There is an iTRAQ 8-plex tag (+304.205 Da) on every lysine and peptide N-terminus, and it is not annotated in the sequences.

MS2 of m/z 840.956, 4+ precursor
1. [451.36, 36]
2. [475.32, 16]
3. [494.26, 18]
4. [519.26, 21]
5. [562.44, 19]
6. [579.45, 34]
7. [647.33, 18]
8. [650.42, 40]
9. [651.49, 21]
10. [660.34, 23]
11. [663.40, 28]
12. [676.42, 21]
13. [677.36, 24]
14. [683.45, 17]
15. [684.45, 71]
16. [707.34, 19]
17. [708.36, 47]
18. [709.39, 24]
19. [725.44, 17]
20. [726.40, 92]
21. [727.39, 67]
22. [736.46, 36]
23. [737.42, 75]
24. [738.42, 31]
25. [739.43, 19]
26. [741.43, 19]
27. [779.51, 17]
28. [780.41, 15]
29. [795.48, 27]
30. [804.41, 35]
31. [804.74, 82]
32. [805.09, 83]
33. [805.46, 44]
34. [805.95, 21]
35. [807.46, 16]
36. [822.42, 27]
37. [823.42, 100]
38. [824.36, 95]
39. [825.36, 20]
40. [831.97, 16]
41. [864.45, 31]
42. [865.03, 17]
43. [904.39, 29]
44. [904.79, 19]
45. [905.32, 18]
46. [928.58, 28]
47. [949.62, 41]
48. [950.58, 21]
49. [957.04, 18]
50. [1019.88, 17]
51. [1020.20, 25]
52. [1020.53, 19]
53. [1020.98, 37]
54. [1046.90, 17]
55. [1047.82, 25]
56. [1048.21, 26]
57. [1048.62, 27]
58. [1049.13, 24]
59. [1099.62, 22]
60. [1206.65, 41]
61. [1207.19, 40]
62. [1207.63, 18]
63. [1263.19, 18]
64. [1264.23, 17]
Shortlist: {"N[Deamidated]GFIQ[Deamidated]SLKDDPSQSANVLGEAQK": "low", "N[Deamidated]GFIQSLKDDPSQSAN[Deamidated]VLGEAQK": "very low", "N[Deamidated]GFIQSLKDDPSQ[Deamidated]SANVLGEAQK": "very low"}
Source protein: Immunoglobulin G-binding protein A (spa, P38507); Position in protein: 62-84; Measured neutral mass: 3359.795 Da
Peak assignments (best match): 451.36: y1, 579.45: y2, 650.42: y3, 779.51: y4, 949.62: y6, 475.32: y6(2+), 1048.62: y7, 737.42: b4, 807.46: b9(2+), 865.03: b10(2+), 957.04: b12(2+), 1020.98: b13(2+), 1206.65: b17(2+), 1263.19: b18(2+), 651.49: y3 iso1, 738.42: b4 iso1, 950.58: y6 iso1

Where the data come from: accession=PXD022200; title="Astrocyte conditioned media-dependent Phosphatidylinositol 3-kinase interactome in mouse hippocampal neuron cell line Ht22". The sample is from Mus musculus. The sample: strain: Ht22; material: cells; extract: PI3K p85 immunoprecipitate; mixed channels: astrocyte conditioned media x3, cell-free media x3, blocking-peptide negative control. Protein digestion was performed with trypsin. For these measurements the instrument was Orbitrap Fusion and fragmentation was done by CID. Fragment m/z values are accurate only to about 0.5.